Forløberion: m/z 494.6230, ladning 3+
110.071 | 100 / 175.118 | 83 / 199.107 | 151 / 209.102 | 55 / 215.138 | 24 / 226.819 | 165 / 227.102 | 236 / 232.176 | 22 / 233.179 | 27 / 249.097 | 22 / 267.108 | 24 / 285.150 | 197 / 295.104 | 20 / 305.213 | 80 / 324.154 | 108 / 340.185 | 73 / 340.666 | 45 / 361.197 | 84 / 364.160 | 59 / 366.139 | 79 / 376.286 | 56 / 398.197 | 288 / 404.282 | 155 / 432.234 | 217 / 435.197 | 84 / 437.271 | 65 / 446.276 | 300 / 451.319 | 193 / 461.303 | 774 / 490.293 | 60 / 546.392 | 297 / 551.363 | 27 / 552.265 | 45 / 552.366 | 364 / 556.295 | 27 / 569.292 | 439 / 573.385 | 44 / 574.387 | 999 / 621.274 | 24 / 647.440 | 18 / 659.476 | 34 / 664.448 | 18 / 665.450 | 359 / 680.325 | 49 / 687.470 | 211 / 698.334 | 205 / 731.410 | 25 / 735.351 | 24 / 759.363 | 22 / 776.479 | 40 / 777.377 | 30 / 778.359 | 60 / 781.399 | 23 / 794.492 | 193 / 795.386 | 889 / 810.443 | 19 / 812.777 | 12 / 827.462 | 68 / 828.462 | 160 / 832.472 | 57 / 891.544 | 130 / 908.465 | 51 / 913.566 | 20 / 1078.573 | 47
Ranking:
1. (tmtpro)-VGLLPEHAWR (99%)
Mods: a TMTpro tag on the N-terminus
Calculated mass: 1480.8475 Da
Mass error: -0.2 ppm
Matched intensity: 70%
Bond coverage: 9 of 9
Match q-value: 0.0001
Measured neutral mass: 1480.847 Da
Order not shown by the fragments: none
Fragment matches: {"110.071": "H immonium", "175.118": "y1", "199.107": "int PE-28", "209.102": "int HA", "227.102": "int PE", "249.097": "int EH-18", "267.108": "int EH", "285.150": "y4^2+", "305.213": "whole tag", "340.185": "int LPE", "340.666": "y5-18^2+", "361.197": "y2", "364.160": "int PEH", "376.286": "a1", "398.197": "y6^2+", "404.282": "b1", "432.234": "y3", "435.197": "int PEHA", "461.303": "b2", "546.392": "a3", "552.265": "y4-17", "569.292": "y4", "574.387": "b3", "621.274": "int PEHAW", "659.476": "a4", "680.325": "y5-18", "687.470": "b4", "698.334": "y5", "777.377": "y6-18", "778.359": "y6-17", "795.386": "y6", "908.465": "y7", "913.566": "b6", "1078.573": "y9"}

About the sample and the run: Digestion of the proteins employed trypsin. Mass spectrometer used: Orbitrap Fusion Lumos.